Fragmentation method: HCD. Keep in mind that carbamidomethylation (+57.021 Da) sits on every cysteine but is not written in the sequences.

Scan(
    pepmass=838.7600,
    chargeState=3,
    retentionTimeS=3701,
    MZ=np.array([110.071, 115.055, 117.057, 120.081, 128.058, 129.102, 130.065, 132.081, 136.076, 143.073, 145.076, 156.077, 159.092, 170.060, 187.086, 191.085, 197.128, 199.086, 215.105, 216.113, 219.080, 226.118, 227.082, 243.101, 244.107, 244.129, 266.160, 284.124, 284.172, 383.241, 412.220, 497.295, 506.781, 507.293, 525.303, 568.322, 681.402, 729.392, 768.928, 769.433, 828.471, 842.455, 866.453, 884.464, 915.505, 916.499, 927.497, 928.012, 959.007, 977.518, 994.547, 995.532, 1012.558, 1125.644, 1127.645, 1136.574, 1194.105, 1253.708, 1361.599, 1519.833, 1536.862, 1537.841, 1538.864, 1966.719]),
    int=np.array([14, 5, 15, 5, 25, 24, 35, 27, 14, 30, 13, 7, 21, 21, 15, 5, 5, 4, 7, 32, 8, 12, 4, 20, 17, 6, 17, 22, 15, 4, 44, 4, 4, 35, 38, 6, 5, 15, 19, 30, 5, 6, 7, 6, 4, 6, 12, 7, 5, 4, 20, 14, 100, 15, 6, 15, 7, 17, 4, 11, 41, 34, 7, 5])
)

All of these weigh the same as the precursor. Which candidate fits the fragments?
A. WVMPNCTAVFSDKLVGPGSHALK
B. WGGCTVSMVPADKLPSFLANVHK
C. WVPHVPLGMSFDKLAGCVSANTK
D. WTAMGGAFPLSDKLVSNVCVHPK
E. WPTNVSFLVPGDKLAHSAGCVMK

B.

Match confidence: 0.99
Fragment annotation: 1012.558 -> y9 | 412.220 -> internal PADK | 1536.862 -> y14 | 525.303 -> internal PADKL | 216.113 -> a2 | 769.433 -> y14++ iso1 | 129.102 -> y1-H2O | 284.124 -> internal PAD | 159.092 -> Imm-W | 994.547 -> y9-H2O | 768.928 -> y14++ | 266.160 -> y2-H2O | 244.107 -> b2 | 1125.644 -> y10 | 284.172 -> y2 | 110.071 -> Imm-H | 995.532 -> y9-NH3 | 927.497 -> y17++ | 1519.833 -> y14-NH3 | 568.322 -> y5 | 120.081 -> Imm-F | 681.402 -> y6 | 828.471 -> y7 | 915.505 -> y8 | 506.781 -> y9++ | 383.241 -> y3